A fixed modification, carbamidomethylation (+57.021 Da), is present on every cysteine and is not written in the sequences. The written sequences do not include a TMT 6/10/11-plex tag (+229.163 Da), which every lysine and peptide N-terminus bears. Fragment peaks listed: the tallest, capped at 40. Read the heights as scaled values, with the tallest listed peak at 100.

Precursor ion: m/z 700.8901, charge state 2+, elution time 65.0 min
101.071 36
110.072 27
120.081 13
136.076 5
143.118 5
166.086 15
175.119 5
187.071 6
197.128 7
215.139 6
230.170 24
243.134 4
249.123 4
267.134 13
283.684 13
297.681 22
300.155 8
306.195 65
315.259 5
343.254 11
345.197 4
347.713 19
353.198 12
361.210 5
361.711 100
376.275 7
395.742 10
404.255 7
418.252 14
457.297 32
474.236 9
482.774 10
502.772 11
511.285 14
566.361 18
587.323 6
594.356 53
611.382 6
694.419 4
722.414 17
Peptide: LNHQLEGLTF [very strong, 99%]
Formula: C61[13C]4H102N15[15N]O18
Calculated mass: 1399.7663 Da
Bonds covered: 9 of 9
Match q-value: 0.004
Species: Homo sapiens
Precursor neutral mass: 1399.766 Da
Termini: one end was not made by the enzyme
Peaks accounted for: b3 594.356 | immonium Q 101.071 | b2 457.297 | immonium H 110.072 | whole tag 230.170 | a3 566.361 | b4 722.414 | y1 166.086 | b7^2+ 511.285 | b5^2+ 418.252 | y2 267.134 | immonium F 120.081 | b1 343.254 | b7-17^2+ 502.772 | b6^2+ 482.774 | internal LEG 300.155 | a1 315.259 | y2-18 249.123 | a4 694.419

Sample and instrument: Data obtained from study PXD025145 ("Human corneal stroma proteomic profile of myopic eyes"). In terms of species, the sample is from Homo sapiens. Sample conditions: run type: fraction series; material: corneal stroma tissue (surgical lenticule); clinical group: myopia; tmt channels: low myopia (3 pools) and high myopia (3 pools); fraction: fraction 8. Proteolysis was carried out with trypsin. Acquisition: HCD on Q Exactive.